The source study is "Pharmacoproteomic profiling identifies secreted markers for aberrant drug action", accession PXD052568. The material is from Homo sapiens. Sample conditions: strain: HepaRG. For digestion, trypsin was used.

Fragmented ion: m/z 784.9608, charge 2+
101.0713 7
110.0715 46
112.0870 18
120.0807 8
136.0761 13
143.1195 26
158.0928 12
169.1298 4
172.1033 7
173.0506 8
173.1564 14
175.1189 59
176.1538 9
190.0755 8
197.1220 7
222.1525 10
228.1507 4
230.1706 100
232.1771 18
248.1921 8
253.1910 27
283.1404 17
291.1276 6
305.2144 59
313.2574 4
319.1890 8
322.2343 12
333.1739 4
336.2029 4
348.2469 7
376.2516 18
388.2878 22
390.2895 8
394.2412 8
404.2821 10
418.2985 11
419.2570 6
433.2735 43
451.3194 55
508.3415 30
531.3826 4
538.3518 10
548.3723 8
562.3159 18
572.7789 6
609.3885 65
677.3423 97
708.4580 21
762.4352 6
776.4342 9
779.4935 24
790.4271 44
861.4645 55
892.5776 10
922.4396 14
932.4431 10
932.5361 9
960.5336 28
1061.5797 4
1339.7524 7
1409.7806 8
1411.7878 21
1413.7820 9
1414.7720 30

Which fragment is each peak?
imm Q = 101.0713, tag ion = 305.2144, b1 = 433.2735, y1 = 451.3194, y2 = 508.3415, b2 = 562.3159, y3 = 609.3885, b3 = 677.3423, y4 = 708.4580, a4 = 762.4352, y5 = 779.4935, b4 = 790.4271, b5 = 861.4645, y6 = 892.5776, a6 = 932.5361, b6 = 960.5336, b7 = 1061.5797

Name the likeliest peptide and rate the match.
(tmtpro)-QEDIAVTGK(tmtpro)
Assignment confidence: 99%
Lower-ranked matches: none found

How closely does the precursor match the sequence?
We calculate m/z 784.9606, so the error is +0.2 ppm.

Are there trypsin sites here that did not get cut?
No site was missed.

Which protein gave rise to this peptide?
Deubiquitinating protein VCPIP1 (VCPIP1, Q96JH7), residues 871 to 879.